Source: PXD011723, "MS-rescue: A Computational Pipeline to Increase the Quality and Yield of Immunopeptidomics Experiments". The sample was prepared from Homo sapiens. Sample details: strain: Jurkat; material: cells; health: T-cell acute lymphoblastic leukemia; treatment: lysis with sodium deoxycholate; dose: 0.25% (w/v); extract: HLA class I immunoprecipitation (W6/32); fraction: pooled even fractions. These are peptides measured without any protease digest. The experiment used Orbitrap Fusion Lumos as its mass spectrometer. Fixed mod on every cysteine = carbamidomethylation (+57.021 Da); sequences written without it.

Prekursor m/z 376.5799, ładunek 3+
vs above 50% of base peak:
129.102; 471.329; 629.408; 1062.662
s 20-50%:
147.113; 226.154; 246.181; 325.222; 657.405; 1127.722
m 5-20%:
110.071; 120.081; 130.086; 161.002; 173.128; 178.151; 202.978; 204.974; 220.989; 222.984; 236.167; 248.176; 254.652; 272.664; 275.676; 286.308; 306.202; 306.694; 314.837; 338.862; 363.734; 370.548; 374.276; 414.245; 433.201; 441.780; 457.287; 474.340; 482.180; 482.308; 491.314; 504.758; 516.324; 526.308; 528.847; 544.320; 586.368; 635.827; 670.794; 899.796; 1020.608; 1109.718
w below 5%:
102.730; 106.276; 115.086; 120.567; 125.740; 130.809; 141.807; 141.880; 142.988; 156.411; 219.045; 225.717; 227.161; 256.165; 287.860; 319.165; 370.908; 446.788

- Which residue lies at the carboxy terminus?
  K, that is, lysine.

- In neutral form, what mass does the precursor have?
  Result 1126.718 Da; calc: (m/z − 1.00728) × 3.

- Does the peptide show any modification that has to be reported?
  The answer is no.

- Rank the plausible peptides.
  ATRKSLPKVK - 0.99

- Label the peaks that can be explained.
  629.41 [a6]; 129.10 [y1-H2O]; 471.33 [y4]; 1127.72 [p]; 325.22 [int. PKV]; 246.18 [y2]; 147.11 [y1]; 657.41 [b6]; 130.09 [y1-NH3]; 236.17 [y4(2+)]; 544.32 [b5]; 528.85 [y9(2+)]; 526.31 [b5-H2O]; 516.32 [a5]; 457.29 [b4]; 441.78 [b8(2+)]; 374.28 [y3]; 482.31 [b9-H2O(2+)]; 272.66 [b5(2+)]; 491.31 [b9(2+)]; 370.91 [p-NH3(3+)]

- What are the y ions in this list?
  y1, y2, y3, y4 and y9.